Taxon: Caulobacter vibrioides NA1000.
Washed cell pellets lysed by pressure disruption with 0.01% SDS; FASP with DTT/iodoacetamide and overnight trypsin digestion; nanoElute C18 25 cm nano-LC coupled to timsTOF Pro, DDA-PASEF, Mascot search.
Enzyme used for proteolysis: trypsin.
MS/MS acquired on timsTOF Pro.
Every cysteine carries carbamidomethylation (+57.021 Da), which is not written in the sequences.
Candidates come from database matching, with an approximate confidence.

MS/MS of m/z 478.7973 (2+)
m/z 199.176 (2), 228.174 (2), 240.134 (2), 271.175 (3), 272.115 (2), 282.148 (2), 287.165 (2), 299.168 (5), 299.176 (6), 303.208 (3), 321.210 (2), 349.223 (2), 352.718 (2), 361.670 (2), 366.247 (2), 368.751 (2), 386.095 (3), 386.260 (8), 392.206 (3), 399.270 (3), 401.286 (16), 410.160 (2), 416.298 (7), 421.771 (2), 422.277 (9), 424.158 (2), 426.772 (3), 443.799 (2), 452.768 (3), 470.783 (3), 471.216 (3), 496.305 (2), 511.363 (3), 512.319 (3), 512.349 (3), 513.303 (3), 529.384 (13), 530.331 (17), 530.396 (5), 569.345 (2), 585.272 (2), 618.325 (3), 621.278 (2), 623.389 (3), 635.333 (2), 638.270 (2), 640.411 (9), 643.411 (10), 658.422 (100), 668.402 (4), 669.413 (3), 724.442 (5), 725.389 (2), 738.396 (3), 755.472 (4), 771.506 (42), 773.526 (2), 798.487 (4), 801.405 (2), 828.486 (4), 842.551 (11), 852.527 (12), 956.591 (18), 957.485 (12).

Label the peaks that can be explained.
303.208 (y2) | 416.298 (y3) | 529.384 (y4) | 658.422 (y5) | 771.506 (y6) | 386.260 (y6(2+)) | 842.551 (y7) | 421.771 (y7(2+)) | 299.168 (b3) | 399.270 (y3-17) | 512.349 (y4-17) | 640.411 (y5-18) | 282.148 (b3-17) | 271.175 (a3) | 956.591 (precursor) | 512.319 (internal-ELLR)

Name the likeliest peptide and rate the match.
* NAIELLRK	99%

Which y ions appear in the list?
y2, y3, y4, y5, y6 and y7.

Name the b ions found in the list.
b3.

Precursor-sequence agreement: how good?
The calculated value is m/z 478.7980, and the resulting error is -1.5 ppm.

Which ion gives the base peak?
The ion at m/z 658.422 is y5, corresponding to the last 5 residues (ELLRK), charge 1+.